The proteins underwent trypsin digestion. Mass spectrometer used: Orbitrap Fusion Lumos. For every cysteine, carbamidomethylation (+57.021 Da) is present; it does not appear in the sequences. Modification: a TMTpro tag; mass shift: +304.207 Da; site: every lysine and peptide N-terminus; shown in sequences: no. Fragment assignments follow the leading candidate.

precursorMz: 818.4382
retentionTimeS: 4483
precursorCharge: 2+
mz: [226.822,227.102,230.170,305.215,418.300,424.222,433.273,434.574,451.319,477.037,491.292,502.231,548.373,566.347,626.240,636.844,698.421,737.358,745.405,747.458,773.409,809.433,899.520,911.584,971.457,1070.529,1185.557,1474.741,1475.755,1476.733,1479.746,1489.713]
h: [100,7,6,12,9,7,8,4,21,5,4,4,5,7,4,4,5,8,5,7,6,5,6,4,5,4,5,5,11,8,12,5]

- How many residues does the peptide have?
  8 amino acid residues.

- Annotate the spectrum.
  451.319: y1 +K; 566.347: y2 +D; 899.520: y5 +YAV; 491.292: b1 +W; 737.358: b3 +MD; 971.457: b5 +YA; 1070.529: b6 +V; 1185.557: b7 +D; 809.433: precursor-H2O^2+; 305.215: whole tag

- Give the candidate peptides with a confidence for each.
  WMDYAVDK 99%

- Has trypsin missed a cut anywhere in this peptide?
  No missed sites.

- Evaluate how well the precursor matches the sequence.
  m/z calculated: 818.4385. Resulting error: -0.3 ppm.

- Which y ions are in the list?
  y1, y2 and y5.

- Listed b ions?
  b1, b3, b5, b6 and b7.